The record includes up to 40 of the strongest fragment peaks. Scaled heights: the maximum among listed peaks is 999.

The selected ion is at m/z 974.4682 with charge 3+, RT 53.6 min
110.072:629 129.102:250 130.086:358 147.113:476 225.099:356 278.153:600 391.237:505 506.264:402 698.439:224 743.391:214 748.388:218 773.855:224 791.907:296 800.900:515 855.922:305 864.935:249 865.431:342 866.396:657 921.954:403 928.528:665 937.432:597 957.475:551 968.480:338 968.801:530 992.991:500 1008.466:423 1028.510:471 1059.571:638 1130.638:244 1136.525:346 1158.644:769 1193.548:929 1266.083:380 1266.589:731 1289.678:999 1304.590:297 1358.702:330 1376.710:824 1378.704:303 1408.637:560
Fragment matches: 147.113 y1, 278.153 y2, 391.237 y3, 506.264 y4, 866.396 y8, 937.432 y9, 1008.466 y10, 1136.525 y12, 1193.548 y13, 1408.637 y15, 1059.571 b9, 1289.678 b11, 1376.710 b12, 800.900 b14^2+, 864.935 b15^2+, 921.954 b17^2+, 957.475 b18^2+, 992.991 b19^2+, 1028.510 b20^2+, 1266.083 b25^2+, 129.102 y1-H2O, 130.086 y1-NH3, 1304.590 y14-NH3, 1358.702 b12-H2O, 748.388 b13-H2O^2+, 855.922 b15-H2O^2+, 968.480 p-H2O^3+, 968.801 p-NH3^3+, 225.099 int. SH, 110.072 immonium H, 865.431 b15^2+ isotope, 1266.589 b25^2+ isotope
Sequences that fit:
  NNVKLLTEM(+15.99)VMSHSQGGAAAGSSEDLMK: 0.80
  NNVKLLTEMVM(+15.99)SHSQGGAAAGSSEDLMK: 0.15
The site of the modification is ambiguous.
Precursor neutral mass: 2920.383 Da

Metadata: Sampled organism(s): Homo sapiens. Peptides were fragmented with HCD.